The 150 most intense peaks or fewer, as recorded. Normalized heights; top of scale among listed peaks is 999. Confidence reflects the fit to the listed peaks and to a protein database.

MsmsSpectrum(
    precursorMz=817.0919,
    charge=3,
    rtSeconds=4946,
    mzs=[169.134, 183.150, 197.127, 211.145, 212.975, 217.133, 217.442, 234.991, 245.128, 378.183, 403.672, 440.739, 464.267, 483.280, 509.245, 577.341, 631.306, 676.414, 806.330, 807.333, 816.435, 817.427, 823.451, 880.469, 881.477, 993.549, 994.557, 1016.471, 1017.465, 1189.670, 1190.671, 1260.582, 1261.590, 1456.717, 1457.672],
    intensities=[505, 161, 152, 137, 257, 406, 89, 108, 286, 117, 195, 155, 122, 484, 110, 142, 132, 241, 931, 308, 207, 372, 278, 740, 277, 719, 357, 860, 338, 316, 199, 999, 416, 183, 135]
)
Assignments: 378.18 [y3 +GC[Propionamide]K], 806.33 [y7], 403.67 [y7^2], 1016.47 [y9 +PI], 1260.58 [y11 +PF], 1456.72 [y13 +PV], 464.27 [b5], 577.34 [b6 +I], 676.41 [b7 +V], 823.45 [b8 +M[Oxidation]], 880.47 [b9 +G], 440.74 [b9^2], 993.55 [b10 +I], 1189.67 [b12 +PV], 169.13 [int PV-CO], 183.15 [int IP-CO], 197.13 [int PV], 211.15 [int IP], 217.13 [int PF-CO], 245.13 [int PF], 807.33 [y7 iso1], 881.48 [b9 iso1], 994.56 [b10 iso1], 1190.67 [b12 iso1], 1261.59 [y11 iso1]
Candidate: AVVHGIVM[Oxidation]GIPVPFPIPESDGC[Propionamide]K (prob. 0.90)
Calculated mass: 2448.2545 Da
Mass error: -0.3 ppm
Explained intensity: 80%
Bond coverage: 10 of 22
Source protein: NPC intracellular cholesterol transporter 2 (NPC2, P79345)
Taxon: Bos taurus
Neutral mass: 2448.254 Da

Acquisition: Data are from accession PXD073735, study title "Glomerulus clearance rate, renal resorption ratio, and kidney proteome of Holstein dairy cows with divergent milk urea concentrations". In terms of species, the sample is from Bos taurus. Experimental condition: strain: German Holstein; material: kidney cortex and medulla; medium: total mixed ration, 15% crude protein. For digestion, trypsin was used. Spectrometer: Q Exactive HF.